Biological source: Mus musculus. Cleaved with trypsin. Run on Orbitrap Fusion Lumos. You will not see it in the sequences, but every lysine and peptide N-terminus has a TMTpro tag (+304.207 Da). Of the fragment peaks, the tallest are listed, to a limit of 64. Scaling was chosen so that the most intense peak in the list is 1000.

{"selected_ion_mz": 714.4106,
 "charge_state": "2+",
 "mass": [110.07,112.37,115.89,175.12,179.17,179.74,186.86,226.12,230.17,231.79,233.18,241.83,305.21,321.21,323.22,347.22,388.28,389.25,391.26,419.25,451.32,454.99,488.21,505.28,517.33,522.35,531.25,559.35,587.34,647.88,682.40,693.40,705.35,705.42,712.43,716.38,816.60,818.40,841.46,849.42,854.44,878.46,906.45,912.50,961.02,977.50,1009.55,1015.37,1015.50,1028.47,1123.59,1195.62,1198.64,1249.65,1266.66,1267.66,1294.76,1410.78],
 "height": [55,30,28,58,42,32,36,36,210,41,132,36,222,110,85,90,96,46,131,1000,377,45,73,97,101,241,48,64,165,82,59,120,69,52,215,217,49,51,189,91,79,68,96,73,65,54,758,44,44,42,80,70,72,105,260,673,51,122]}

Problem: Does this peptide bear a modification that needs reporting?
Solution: Yes, the peptide has oxidation to kynurenine on W5.

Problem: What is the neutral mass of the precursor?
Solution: The neutral mass is 1426.807 Da, from (m/z − 1.00728) × 2.

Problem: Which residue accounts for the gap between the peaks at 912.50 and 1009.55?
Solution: The two peaks differ by 97.05; this matches proline (P), residue mass 97.05.

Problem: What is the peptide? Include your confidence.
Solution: NPAEW(kyn)AK (0.90)

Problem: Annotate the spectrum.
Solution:
305.21,whole tag
391.26,a1
419.25,b1
451.32,y1
488.21,internal-PAEW(kyn)
505.28,y6^2+
522.35,y2
559.35,a3
587.34,b3
712.43,y3
716.38,b4
841.46,y4
878.46,a5
906.45,b5
912.50,y5
977.50,b6
1009.55,y6